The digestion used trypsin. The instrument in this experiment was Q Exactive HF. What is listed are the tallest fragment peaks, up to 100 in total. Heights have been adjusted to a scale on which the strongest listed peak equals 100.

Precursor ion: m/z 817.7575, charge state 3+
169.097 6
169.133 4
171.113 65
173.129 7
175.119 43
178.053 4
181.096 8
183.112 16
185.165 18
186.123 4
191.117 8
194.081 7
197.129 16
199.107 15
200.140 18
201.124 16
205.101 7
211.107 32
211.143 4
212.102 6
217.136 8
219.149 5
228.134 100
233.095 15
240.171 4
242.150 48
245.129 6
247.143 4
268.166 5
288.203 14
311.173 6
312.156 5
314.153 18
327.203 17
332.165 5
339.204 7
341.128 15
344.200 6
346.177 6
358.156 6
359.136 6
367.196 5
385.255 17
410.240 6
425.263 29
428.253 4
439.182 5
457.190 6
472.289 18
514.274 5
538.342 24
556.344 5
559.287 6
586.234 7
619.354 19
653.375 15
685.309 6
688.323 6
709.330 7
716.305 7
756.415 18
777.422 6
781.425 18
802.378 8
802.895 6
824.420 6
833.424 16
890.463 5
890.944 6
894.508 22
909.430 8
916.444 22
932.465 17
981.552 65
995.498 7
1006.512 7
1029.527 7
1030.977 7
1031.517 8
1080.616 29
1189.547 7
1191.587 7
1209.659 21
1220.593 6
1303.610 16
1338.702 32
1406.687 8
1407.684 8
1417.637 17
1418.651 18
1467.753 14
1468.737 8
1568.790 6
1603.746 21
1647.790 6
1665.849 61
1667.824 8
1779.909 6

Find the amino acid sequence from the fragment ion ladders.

The precursor ion (m/z 817.7575, charge 3+) has a neutral mass of 2450.251 Da.

Take water plus a proton (19.018) as the start and read the y series from the C-terminus:
y1 175.119: +156.101 = R
y2 288.203: +113.084 = L/I
y3 425.263: +137.060 = H
y4 538.342: +113.079 = L/I
y5 653.375: +115.033 = D
y6 781.425: +128.050 = Q
y7 894.508: +113.083 = L/I
y8 981.552: +87.044 = S
y9 1080.616: +99.064 = V
y10 1209.659: +129.043 = E
y11 1338.702: +129.043 = E
y12 1467.753: +129.051 = E
y13 1568.790: +101.037 = T
y14 1665.849: +97.059 = P
y15 1779.909: +114.060 = N
The whole peptide (MH+) lies 671.35 above the last y ion, matching an unresolved gap

b series, read from the N-terminus, starting from a proton (1.007):
b2 228.134: +227.127 = a gap that could be A + R, or L/I + N, or Q + V
b3 327.203: +99.069 = V
b4 428.253: +101.050 = T
b5 559.287: +131.034 = M

Between the cleavages of b 559.287 and y 1779.909, by the precursor mass: 113.07 = L/I

These singly charged ions give only part of the sequence: <gap 227.127>VTMLNPTEEEVSLQDLHLR. I and L are not distinguished.

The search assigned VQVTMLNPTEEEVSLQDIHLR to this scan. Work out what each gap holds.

Gap 227.127 -> VQ (227.127)
Its calculated mass is 2450.248 Da, and the precursor gives 2450.251.

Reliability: very high
Assignments:
- 175.12: y1
- 288.20: y2
- 425.26: y3
- 538.34: y4
- 653.38: y5
- 781.43: y6
- 894.51: y7
- 981.55: y8
- 1080.62: y9
- 1209.66: y10
- 1338.70: y11
- 1467.75: y12
- 1568.79: y13
- 1665.85: y14
- 833.42: y14++
- 1779.91: y15
- 228.13: b2
- 327.20: b3
- 428.25: b4
- 559.29: b5
- 824.42: y14-H2O++
- 211.11: b2-NH3
- 410.24: b4-H2O
- 200.14: a2
- 173.13: internal-VT-CO
- 181.10: internal-PT-H2O
- 183.11: internal-VT-H2O
- 199.11: internal-PT
- 201.12: internal-VT
- 205.10: internal-TM-CO
- 212.10: internal-NP
- 233.10: internal-TM
- 314.15: internal-VTM-H2O
- 332.17: internal-VTM
- 346.18: internal-TML
- 457.19: internal-PTEE
- 586.23: internal-PTEEE
- 685.31: internal-PTEEEV
Probably mixed in: GIAFPTC[Carbamidomethyl]VSVNNC[Carbamidomethyl]IC[Carbamidomethyl]HFSPLR (3+), giving b2 171.11, b3 242.15, y3 385.26, y4 472.29, y5 619.35, y6 756.42, y7 916.44, y8 1029.53, y10 1303.61, y11 1417.64, y13 1603.75